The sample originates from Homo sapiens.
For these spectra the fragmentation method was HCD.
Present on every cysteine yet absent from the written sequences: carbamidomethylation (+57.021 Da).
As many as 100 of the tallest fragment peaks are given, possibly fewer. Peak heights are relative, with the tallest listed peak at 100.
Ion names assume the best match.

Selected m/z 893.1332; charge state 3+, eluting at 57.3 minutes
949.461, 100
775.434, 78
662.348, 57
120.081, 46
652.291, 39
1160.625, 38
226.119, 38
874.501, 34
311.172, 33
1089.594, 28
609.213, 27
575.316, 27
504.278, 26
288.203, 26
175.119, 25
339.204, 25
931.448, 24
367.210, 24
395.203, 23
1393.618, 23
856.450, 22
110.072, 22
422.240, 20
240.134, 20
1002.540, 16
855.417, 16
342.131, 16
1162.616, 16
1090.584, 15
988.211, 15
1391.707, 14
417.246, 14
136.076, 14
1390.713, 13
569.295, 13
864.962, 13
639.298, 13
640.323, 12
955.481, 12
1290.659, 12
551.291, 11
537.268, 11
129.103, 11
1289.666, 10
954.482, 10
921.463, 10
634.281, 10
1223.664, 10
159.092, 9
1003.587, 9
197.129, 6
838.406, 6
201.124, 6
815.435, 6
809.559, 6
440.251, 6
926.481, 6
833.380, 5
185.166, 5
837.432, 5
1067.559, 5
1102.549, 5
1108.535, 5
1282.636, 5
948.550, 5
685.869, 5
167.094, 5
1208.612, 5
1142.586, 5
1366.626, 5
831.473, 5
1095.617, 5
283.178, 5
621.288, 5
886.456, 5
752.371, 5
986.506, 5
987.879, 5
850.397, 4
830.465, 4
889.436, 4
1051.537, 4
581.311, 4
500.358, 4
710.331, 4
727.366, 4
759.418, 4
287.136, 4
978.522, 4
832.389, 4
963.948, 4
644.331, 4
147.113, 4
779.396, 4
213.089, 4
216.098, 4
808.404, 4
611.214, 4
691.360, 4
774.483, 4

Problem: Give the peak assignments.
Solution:
m/z 175.119: y1+ +R
m/z 288.203: y2+ +I
m/z 417.246: y3+ +E
m/z 504.278: y4+ +S
m/z 575.316: y5+ +A
m/z 662.348: y6+ +S
m/z 775.434: y7+ +L
m/z 874.501: y8+ +V
m/z 1089.594: y10+ +SQ
m/z 1160.625: y11+ +A
m/z 1289.666: y12+ +E
m/z 1390.713: y13+ +T
m/z 864.962: y16++ +PQL
m/z 1290.659: y25++
m/z 240.134: b3+ +PAA
m/z 311.172: b4+ +A
m/z 537.268: b6+ +PE
m/z 652.291: b7+ +D
m/z 850.397: b9+ +PT
m/z 949.461: b10+ +V
m/z 644.331: y6-H2O+
m/z 856.450: y16-NH3++
m/z 634.281: b7-H2O+
m/z 832.389: b9-H2O+
m/z 931.448: b10-H2O+
m/z 283.178: a4+
m/z 921.463: a10+
m/z 197.129: VP internal
m/z 201.124: TV internal
m/z 213.089: DP internal
m/z 216.098: SQ internal
m/z 226.119: PQ internal
m/z 287.136: ASQ internal
m/z 339.204: PQL internal
m/z 342.131: PED internal
m/z 440.251: PQLT internal
m/z 569.295: PQLTE internal
m/z 639.298: PEDPTV internal
m/z 1391.707: y13+ 13C

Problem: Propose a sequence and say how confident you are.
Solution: PAAAPEDPTVPQLTEASQVLSASEIR
P(correct): 99%
Other candidates: n/a